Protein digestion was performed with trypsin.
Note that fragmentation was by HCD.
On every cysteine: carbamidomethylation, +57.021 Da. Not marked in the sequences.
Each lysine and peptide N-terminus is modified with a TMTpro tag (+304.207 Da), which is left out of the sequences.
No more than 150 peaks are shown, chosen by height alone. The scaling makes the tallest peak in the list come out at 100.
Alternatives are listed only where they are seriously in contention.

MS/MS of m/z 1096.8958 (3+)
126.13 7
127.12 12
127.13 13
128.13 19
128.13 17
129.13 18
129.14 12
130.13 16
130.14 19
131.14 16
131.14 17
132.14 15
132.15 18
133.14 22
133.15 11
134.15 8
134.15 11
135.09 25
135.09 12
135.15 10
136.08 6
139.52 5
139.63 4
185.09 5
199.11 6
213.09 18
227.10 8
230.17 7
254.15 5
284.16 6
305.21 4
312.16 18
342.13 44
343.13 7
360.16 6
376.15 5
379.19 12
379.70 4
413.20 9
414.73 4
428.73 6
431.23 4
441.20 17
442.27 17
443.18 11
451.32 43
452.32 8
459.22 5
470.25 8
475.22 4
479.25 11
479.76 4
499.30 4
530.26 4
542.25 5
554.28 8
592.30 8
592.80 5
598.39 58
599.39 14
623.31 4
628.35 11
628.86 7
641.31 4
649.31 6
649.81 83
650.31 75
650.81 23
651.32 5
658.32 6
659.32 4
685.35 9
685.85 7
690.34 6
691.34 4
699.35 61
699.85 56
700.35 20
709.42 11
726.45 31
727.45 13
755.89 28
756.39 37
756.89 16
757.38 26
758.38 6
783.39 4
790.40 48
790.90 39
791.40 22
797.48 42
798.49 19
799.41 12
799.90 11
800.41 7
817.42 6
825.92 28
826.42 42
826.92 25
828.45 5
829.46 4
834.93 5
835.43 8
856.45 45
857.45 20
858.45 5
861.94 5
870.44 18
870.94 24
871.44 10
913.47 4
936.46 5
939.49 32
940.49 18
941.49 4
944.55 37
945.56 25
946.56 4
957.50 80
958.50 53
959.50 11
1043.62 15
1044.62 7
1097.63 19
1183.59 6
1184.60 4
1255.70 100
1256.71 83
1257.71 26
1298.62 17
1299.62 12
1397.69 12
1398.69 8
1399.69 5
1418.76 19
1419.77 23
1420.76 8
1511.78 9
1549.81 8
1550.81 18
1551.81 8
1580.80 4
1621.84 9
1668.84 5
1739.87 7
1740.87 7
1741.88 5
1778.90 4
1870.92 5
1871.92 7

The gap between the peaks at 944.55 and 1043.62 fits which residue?
The gap comes to 99.07. The residue that fits is valine (V), residue mass 99.07.

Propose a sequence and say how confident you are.
HGEEVTPEDVLSAAMYPDVFAQFK
ID confidence: 99%
Competing matches: none

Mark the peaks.
y1 (451.32) | y2 (598.39) | y3 (726.45) | y4 (797.48) | y5 (944.55) | y6 (1043.62) | y8 (1255.70) | y9 (1418.76) | y10 (1549.81) | y13 (1778.90) | b1 (442.27) | b2 (499.30) | b4 (757.38) | b4(2+) (379.19) | b5 (856.45) | b5(2+) (428.73) | b6 (957.50) | b6(2+) (479.25) | b8 (1183.59) | b8(2+) (592.30) | b9 (1298.62) | b9(2+) (649.81) | b10 (1397.69) | b10(2+) (699.35) | b11(2+) (755.89) | b12(2+) (799.41) | b13 (1668.84) | b13(2+) (834.93) | b14 (1739.87) | b14(2+) (870.44) | b15 (1870.92) | y3-NH3 (709.42) | b6-H2O (939.49) | b6-H2O(2+) (470.25) | b10-H2O(2+) (690.34) | b12-H2O(2+) (790.40) | b13-H2O(2+) (825.92) | a5 (828.45) | int PD-CO (185.09) | int TP (199.11) | int PD (213.09) | int PE (227.10) | int PDV (312.16) | int PED (342.13) | int YPD (376.15) | int PEDV (441.20) | int TPED (443.18) | int PDVF (459.22) | int YPDV (475.22) | int PDVFA (530.26) | int PEDVL (554.28) | int PEDVLS (641.31) | int PDVFAQ (658.32) | imm. Y (136.08) | cleaved tag (305.21) | reporter (126.13) | reporter (127.12) | reporter (127.13) | reporter (128.13) | reporter (128.13) | reporter (129.13) | reporter (129.14) | reporter (130.13) | reporter (130.14) | reporter (131.14) | reporter (131.14) | reporter (132.14) | reporter (132.15) | reporter (133.14) | reporter (133.15) | reporter (134.15) | reporter (134.15) | reporter (135.15) | int PED M+1 (343.13) | b4(2+) M+1 (379.70) | y1 M+1 (452.32) | b6(2+) M+1 (479.76) | b8(2+) M+1 (592.80) | y2 M+1 (599.39) | b9(2+) M+1 (650.31) | b9(2+) M+2 (650.81) | b9(2+) M+3 (651.32) | int PDVFAQ M+1 (659.32) | b10(2+) M+1 (699.85) | b10(2+) M+2 (700.35) | y3 M+1 (727.45) | b11(2+) M+1 (756.39) | b11(2+) M+2 (756.89) | b4 M+1 (758.38) | b12-H2O(2+) M+1 (790.90) | b12-H2O(2+) M+2 (791.40) | y4 M+1 (798.49) | b12(2+) M+1 (799.90) | b12(2+) M+2 (800.41) | b13-H2O(2+) M+1 (826.42) | b13-H2O(2+) M+2 (826.92) | a5 M+1 (829.46) | b13(2+) M+1 (835.43) | b5 M+1 (857.45) | b5 M+2 (858.45) | b14(2+) M+1 (870.94) | b14(2+) M+2 (871.44) | b6-H2O M+1 (940.49) | b6-H2O M+2 (941.49) | y5 M+1 (945.56) | y5 M+2 (946.56) | b6 M+1 (958.50) | b6 M+2 (959.50) | y6 M+1 (1044.62) | b8 M+1 (1184.60) | y8 M+1 (1256.71) | y8 M+2 (1257.71) | b9 M+1 (1299.62) | b10 M+1 (1398.69) | b10 M+2 (1399.69) | y9 M+1 (1419.77) | y9 M+2 (1420.76) | b14 M+1 (1740.87) | b14 M+2 (1741.88) | b15 M+1 (1871.92)